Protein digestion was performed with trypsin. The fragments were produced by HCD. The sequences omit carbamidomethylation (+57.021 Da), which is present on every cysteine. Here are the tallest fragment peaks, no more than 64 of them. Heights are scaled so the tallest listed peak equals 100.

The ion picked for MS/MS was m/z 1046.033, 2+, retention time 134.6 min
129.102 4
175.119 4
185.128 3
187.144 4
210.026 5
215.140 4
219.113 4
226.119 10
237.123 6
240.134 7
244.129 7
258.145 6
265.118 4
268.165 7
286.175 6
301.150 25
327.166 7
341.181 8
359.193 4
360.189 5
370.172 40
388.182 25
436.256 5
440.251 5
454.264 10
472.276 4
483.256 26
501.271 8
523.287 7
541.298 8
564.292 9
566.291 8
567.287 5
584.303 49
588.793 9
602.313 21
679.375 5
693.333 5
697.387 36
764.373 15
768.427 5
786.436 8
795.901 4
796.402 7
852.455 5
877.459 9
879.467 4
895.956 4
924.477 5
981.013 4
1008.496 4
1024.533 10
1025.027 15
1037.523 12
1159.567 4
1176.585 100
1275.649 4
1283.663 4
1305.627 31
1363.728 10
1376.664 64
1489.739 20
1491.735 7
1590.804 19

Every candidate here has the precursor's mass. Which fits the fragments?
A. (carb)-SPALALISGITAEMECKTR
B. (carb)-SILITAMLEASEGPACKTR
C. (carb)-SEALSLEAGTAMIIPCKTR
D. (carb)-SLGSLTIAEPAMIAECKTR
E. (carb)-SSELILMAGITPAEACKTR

(D)
Matches (b and y ions) = 5 for A, 5 for B, 3 for C, 22 for D and 5 for E.

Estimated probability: 0.99
Fragment annotation: {"175.119": "y1", "564.292": "y4", "693.333": "y5", "764.373": "y6", "877.459": "y7", "1008.496": "y8", "1176.585": "y10", "588.793": "y10²⁺", "1305.627": "y11", "1376.664": "y12", "1489.739": "y13", "1590.804": "y14", "795.901": "y14²⁺", "895.956": "y16²⁺", "924.477": "y17²⁺", "981.013": "y18²⁺", "244.129": "b2", "301.150": "b3", "388.182": "b4", "501.271": "b5", "602.313": "b6", "786.436": "b8", "1159.567": "y10-NH3", "226.119": "b2-H2O", "370.172": "b4-H2O", "483.256": "b5-H2O", "584.303": "b6-H2O", "697.387": "b7-H2O", "768.427": "b8-H2O", "360.189": "a4", "1037.523": "precursor-NH3²⁺", "185.128": "int. IA", "187.144": "int. LT-CO", "215.140": "int. LT", "240.134": "int. LGS-H2O", "258.145": "int. LGS", "268.165": "int. TIA-H2O", "286.175": "int. TIA", "359.193": "int. GSLT", "796.402": "y14²⁺ isotope"}